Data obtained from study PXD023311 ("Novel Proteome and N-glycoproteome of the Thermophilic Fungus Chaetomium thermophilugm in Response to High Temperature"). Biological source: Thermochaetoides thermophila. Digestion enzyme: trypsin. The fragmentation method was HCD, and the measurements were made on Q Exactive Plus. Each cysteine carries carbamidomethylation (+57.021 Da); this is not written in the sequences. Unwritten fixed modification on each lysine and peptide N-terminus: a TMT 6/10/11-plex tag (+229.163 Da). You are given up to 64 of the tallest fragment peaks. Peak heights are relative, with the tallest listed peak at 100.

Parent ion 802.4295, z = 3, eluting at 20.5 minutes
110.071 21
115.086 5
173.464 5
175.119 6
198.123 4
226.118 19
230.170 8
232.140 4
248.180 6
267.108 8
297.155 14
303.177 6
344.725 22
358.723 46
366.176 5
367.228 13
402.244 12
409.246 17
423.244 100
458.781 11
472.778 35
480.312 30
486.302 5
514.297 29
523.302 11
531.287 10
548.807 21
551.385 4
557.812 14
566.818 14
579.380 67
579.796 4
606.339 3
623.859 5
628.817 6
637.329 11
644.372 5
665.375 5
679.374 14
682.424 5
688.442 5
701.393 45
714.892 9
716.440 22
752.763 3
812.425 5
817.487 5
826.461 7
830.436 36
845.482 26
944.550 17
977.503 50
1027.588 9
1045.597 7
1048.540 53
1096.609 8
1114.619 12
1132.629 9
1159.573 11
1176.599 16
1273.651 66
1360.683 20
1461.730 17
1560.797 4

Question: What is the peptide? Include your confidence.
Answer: HLVHEVTSPQAFEGLEVAGR
Confidence: secure

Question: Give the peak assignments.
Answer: 175.119: y1, 232.140: y2, 303.177: y3, 402.244: y4, 531.287: y5, 644.372: y6, 701.393: y7, 830.436: y8, 977.503: y9, 1048.540: y10, 1176.599: y11, 1273.651: y12, 637.329: y12^2, 1360.683: y13, 1461.730: y14, 1560.797: y15, 367.228: b1, 480.312: b2, 579.380: b3, 716.440: b4, 358.723: b4^2, 845.482: b5, 423.244: b5^2, 944.550: b6, 472.778: b6^2, 1045.597: b7, 523.302: b7^2, 1132.629: b8, 566.818: b8^2, 679.374: b10^2, 714.892: b11^2, 812.425: y8-H2O, 1159.573: y11-NH3, 579.796: y11-H2O^2, 628.817: y12-NH3^2, 1027.588: b7-H2O, 514.297: b7-H2O^2, 1114.619: b8-H2O, 557.812: b8-H2O^2, 606.339: b9-H2O^2, 551.385: a3, 688.442: a4, 817.487: a5, 198.123: internal-PQ-CO, 226.118: internal-PQ, 267.108: internal-HE, 297.155: internal-PQA, 366.176: internal-VHE, 110.071: imm H, 230.170: tag ion